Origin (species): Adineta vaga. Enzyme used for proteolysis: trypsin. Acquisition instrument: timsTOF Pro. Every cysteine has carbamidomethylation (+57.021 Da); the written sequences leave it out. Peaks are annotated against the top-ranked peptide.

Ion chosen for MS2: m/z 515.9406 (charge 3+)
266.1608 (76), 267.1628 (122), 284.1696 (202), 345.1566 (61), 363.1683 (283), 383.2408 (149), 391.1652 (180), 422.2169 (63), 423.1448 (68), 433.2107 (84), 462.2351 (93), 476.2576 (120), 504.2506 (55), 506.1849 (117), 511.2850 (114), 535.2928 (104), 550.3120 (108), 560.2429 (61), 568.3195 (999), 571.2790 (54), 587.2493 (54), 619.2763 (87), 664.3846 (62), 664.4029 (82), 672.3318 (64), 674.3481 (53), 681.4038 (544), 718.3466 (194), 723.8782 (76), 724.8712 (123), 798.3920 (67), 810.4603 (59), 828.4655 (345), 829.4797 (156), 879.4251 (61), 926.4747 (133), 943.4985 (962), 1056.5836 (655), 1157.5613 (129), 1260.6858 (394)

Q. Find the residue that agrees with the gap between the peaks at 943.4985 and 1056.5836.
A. The spacing of 113.0851 matches leucine or isoleucine (L/I), whose residue mass is 113.0841.

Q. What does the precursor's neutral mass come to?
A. 1544.800 Da. Working: subtract the proton mass 1.00728 from the m/z, then multiply by 3.

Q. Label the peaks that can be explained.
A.
  284.1696 y2 +HK
  383.2408 y3 +V
  568.3195 y5 +GQ
  681.4038 y6 +I
  828.4655 y7 +F
  943.4985 y8 +D
  1056.5836 y9 +I
  1260.6858 y11 +GF
  723.8782 y13^2 +GE
  718.3466 b7
  266.1608 y2-H2O
  664.3846 y6-NH3
  926.4747 y8-NH3
  422.2169 int(GQVH)
  433.2107 int(GFID)

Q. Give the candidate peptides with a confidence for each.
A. VGEGFIDFIGQVHK - 99%

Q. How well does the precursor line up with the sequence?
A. A theoretical m/z of 515.9402 puts the error at +0.8 ppm.